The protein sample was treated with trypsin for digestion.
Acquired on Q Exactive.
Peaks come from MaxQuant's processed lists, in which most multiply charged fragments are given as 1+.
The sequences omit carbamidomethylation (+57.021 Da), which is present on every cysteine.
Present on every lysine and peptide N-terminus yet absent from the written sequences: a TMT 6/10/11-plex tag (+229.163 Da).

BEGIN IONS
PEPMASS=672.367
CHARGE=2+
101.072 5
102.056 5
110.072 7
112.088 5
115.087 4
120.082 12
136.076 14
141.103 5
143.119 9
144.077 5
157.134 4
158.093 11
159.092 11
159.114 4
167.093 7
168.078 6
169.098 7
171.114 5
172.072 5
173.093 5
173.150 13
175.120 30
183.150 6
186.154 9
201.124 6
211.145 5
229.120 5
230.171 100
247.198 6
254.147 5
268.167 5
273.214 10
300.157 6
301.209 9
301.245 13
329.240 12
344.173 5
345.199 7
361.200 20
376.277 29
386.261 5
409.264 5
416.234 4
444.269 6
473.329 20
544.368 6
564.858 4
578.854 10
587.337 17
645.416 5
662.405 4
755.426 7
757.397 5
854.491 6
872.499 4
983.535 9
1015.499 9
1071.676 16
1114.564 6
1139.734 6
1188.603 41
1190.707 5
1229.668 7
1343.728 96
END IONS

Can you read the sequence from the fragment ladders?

Neutral precursor mass: 1342.719 Da, from m/z 672.367 at charge 2+.

Stepping through the y ions from the C-terminus, beginning from water plus a proton (19.018):
y1 175.120: +156.102 = R
y2 361.200: +186.080 = W
y? 757.397: +396.197 = an unread stretch
y? 1015.499: +258.102 = a mass that would fit E + E
Remaining mass between the last y ion and MH+: 328.23 = V with the terminal +229.16

Here is the b series, read from the N-terminus and starting from a proton (1.007):
b1 329.240: +328.233 = V with the terminal +229.16
b2 386.261: +57.021 = G
b4 587.337: +201.076 = a gap that fits N + S (order open)
b6 755.426: +168.089 = a gap that fits A + P (order open)
b7 854.491: +99.065 = V
b8 983.535: +129.044 = E
Delta (MH+ - H2O - last b): 342.18 = a gap that fits R + W (order open)

These singly charged ions give only part of the sequence: VG{201.076}{168.089}VEWR.

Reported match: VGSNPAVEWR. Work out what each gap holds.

201.076 Da is SN, whose residues add up to 201.075.
168.089 Da is PA, whose residues add up to 168.090.
Calculated mass 1342.720 Da; observed 1342.719 Da.

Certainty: 99%
Annotation:
175.120	y_1
361.200	y_2
757.397	y_6
1015.499	y_9
329.240	b_1
386.261	b_2
587.337	b_4
755.426	b_6
854.491	b_7
983.535	b_8
158.093	y_1-NH3
344.173	y_2-NH3
301.245	a_1
1343.728	parent
268.167	internal PAV
300.157	internal AVE
102.056	E immonium
112.088	R-NH3 immonium
159.092	W immonium
230.171	tag ion